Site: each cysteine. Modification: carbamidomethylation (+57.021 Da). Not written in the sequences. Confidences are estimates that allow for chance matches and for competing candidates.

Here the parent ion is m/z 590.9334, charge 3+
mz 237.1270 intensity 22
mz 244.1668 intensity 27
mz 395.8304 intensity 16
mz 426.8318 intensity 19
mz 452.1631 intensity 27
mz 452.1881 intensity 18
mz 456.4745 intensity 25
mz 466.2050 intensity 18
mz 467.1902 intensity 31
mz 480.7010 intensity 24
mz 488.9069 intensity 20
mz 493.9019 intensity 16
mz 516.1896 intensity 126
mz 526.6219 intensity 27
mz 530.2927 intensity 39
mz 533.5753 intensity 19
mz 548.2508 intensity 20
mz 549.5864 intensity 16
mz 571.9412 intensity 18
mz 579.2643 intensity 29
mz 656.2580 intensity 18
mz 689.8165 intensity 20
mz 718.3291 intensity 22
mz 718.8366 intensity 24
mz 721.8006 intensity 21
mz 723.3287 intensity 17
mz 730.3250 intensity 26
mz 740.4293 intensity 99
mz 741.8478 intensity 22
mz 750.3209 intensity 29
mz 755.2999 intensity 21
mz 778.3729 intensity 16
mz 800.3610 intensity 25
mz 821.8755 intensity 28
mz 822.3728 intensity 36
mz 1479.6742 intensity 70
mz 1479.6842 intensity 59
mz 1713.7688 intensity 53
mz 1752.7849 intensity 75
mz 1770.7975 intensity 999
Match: GAYTSVNQGDPLANTPK and a calcium ion in place of two protons (+37.947 Da), position not fixed by the fragments
Chance of being right: 40%
Measured neutral mass: 1769.778 Da
Explained peaks: 244.1668 = y(2)+, 530.2927 = y(5)+, 548.2508 = y(15)+++, 689.8165 = y(13)++, 740.4293 = y(7)+, 821.8755 = y(15)++, 822.3728 = y(15)++ isotope, 1479.6742 = y(14)+, 1713.7688 = y(16)+, 1770.7975 = prec+

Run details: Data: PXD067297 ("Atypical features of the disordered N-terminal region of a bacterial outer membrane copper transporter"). The sample under study is from Caulobacter vibrioides NA1000. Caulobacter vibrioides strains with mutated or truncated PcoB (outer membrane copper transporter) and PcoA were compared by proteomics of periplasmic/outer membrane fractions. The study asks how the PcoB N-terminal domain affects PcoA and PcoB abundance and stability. Enzyme: trypsin. Instrument = timsTOF Pro.